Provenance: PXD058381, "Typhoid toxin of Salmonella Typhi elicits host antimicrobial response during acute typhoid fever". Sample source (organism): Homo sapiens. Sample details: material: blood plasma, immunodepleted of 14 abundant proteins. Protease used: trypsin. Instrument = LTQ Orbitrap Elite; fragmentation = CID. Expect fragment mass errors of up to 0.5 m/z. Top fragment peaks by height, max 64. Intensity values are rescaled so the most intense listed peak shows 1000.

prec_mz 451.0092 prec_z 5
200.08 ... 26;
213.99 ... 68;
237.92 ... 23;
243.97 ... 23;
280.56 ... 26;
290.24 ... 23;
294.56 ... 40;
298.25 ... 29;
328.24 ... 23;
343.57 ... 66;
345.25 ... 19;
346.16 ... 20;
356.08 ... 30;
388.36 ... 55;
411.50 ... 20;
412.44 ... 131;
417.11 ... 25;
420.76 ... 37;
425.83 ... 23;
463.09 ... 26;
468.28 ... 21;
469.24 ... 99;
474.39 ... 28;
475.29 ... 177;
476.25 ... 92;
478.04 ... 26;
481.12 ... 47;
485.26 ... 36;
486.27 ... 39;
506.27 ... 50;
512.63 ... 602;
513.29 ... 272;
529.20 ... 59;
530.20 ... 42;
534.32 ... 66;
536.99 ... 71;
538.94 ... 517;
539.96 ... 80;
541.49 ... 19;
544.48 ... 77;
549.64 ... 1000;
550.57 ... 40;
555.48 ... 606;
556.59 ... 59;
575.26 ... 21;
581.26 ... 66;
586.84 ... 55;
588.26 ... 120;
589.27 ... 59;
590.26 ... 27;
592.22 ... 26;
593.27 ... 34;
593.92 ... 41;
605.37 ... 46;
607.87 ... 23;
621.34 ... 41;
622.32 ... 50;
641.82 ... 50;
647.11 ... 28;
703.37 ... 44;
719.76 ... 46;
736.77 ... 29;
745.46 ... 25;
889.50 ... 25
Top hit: VPMM[Oxidation]LQDQEHHWYLHDR (prob. 75%); else VPM[Oxidation]MLQDQEHHWYLHDR (prob. 20%)
Localization is not certain.
Precursor neutral mass: 2250.010 Da
Interpreted peaks, taking the likeliest candidate:
200.08 ... 26 ?;
213.99 ... 68 ?;
237.92 ... 23 ?;
243.97 ... 23 ?;
280.56 ... 26 ?;
290.24 ... 23 y2;
294.56 ... 40 ?;
298.25 ... 29 ?;
328.24 ... 23 b3;
343.57 ... 66 ?;
345.25 ... 19 ?;
346.16 ... 20 ?;
356.08 ... 30 ?;
388.36 ... 55 ?;
411.50 ... 20 ?;
412.44 ... 131 ?;
417.11 ... 25 ?;
420.76 ... 37 ?;
425.83 ... 23 ?;
463.09 ... 26 ?;
468.28 ... 21 ?;
469.24 ... 99 ?;
474.39 ... 28 ?;
475.29 ... 177 b4;
476.25 ... 92 ?;
478.04 ... 26 ?;
481.12 ... 47 ?;
485.26 ... 36 ?;
486.27 ... 39 ?;
506.27 ... 50 ?;
512.63 ... 602 y11+++;
513.29 ... 272 ?;
529.20 ... 59 ?;
530.20 ... 42 ?;
534.32 ... 66 ?;
536.99 ... 71 ?;
538.94 ... 517 ?;
539.96 ... 80 ?;
541.49 ... 19 ?;
544.48 ... 77 ?;
549.64 ... 1000 ?;
550.57 ... 40 ?;
555.48 ... 606 y12+++;
556.59 ... 59 ?;
575.26 ... 21 ?;
581.26 ... 66 ?;
586.84 ... 55 ?;
588.26 ... 120 b5;
589.27 ... 59 b5 isotope;
590.26 ... 27 ?;
592.22 ... 26 ?;
593.27 ... 34 ?;
593.92 ... 41 ?;
605.37 ... 46 ?;
607.87 ... 23 ?;
621.34 ... 41 ?;
622.32 ... 50 ?;
641.82 ... 50 ?;
647.11 ... 28 ?;
703.37 ... 44 y5;
719.76 ... 46 ?;
736.77 ... 29 ?;
745.46 ... 25 ?;
889.50 ... 25 y6